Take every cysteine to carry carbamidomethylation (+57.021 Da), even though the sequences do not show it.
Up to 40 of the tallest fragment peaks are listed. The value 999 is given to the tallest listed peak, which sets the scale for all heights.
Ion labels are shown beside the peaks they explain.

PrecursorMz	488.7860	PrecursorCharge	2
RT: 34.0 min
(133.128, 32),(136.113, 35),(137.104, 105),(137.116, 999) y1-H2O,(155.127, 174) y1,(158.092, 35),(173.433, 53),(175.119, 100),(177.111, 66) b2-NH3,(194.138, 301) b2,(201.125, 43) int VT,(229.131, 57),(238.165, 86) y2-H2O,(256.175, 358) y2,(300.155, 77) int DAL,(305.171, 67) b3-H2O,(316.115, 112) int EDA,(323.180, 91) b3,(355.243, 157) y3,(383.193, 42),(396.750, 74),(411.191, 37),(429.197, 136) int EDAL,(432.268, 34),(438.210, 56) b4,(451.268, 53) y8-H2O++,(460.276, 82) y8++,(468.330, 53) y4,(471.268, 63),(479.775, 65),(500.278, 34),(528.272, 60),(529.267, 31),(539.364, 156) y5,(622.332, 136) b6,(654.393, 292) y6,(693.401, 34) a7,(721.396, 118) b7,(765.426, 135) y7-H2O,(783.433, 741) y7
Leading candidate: GK[+8.0142]EDALVTK[+8.0142] (99%)
Modifications: a heavy SILAC label on K2 and a heavy SILAC label on K9
Chemical formula: C29[13C]12H73N7[15N]4O15
Calculated monoisotopic mass: 975.5572 Da
Error: +0.3 ppm
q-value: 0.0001
From protein: rRNA 2'-O-methyltransferase fibrillarin (FBL, P22087)
Organism: Homo sapiens
Precursor neutral mass: 975.557 Da
Residues whose order the peaks leave open: none

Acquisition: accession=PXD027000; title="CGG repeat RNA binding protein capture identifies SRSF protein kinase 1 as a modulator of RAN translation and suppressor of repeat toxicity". The sample was sourced from Homo sapiens. Recorded for this sample: strain: HEK293T; material: cells; extract: FLAG pull-down of PP7-tagged RNA. The sample was digested using trypsin. MS2 spectra: HCD, acquired on Orbitrap Fusion.